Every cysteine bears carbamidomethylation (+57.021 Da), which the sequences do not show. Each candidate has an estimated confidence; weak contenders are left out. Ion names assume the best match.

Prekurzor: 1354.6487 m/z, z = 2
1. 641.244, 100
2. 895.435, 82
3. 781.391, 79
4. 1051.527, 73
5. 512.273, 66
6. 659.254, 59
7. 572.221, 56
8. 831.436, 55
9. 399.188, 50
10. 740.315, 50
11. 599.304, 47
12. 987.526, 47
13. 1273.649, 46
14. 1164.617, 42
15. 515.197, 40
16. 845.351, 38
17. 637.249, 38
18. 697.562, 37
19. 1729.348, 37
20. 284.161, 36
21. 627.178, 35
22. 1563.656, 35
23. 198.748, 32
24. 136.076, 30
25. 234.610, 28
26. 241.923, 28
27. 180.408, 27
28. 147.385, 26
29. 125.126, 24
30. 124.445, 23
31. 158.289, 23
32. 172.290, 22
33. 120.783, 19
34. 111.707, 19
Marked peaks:
781.391  y6
895.435  y7 +N
1051.527  y9 +GV
1164.617  y10 +L
515.197  b4
572.221  b5 +G
659.254  b6 +S
845.351  b8 +VS
831.436  y7-64
987.526  y9-64
641.244  b6-18
740.315  b7-18
284.161  internal VSP
399.188  internal PVSD
512.273  internal PVSDI
599.304  internal PVSDIS
136.076  immonium Y
Peptide candidates:
1. [+42.0106]-IEDDGSVSPVSDISTLGVNPNYLM[+15.9949]K: 0.40

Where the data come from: The material is from Prevotella intermedia ATCC 25611 = DSM 20706. The sample: strain: ATCC 25611. The proteins were cleaved with trypsin. Mass spectrometer: Orbitrap Fusion Lumos.